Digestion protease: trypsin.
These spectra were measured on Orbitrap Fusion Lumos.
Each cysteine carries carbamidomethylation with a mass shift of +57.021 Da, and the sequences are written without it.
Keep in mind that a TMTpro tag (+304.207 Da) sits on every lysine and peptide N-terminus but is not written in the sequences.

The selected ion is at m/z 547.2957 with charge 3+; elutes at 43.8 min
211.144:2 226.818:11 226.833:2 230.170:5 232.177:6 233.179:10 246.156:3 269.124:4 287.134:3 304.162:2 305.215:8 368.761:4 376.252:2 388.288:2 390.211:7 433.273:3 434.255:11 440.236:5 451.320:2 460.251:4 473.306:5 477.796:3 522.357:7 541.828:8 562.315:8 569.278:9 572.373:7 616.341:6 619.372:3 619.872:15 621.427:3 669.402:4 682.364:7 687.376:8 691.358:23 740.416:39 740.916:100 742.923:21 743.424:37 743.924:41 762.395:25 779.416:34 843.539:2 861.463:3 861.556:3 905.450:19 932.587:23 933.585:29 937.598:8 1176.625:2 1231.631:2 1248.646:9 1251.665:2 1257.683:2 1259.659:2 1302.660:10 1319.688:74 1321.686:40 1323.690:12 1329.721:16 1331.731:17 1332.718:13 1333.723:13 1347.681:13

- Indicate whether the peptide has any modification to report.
  No, none.

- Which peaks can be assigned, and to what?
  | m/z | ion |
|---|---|
| 779.416 | y_7 |
| 762.395 | b_5 |
| 691.358 | b_4 |
| 569.278 | y_5 |
| 562.315 | b_3 |
| 305.215 | intact tag |
| 682.364 | y_6 |
| 390.211 | y_7(2+) |
| 440.236 | y_4 |
| 861.463 | b_6 |
| 433.273 | b_2 |
| 376.252 | b_1 |

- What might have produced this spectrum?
  AGEEAVPLEAGHR
ID confidence: very high, 99%
Could also be: none in contention

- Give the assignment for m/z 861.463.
  At m/z 861.463: b_6, corresponding to the first 6 residues (AGEEAV), charge 1+.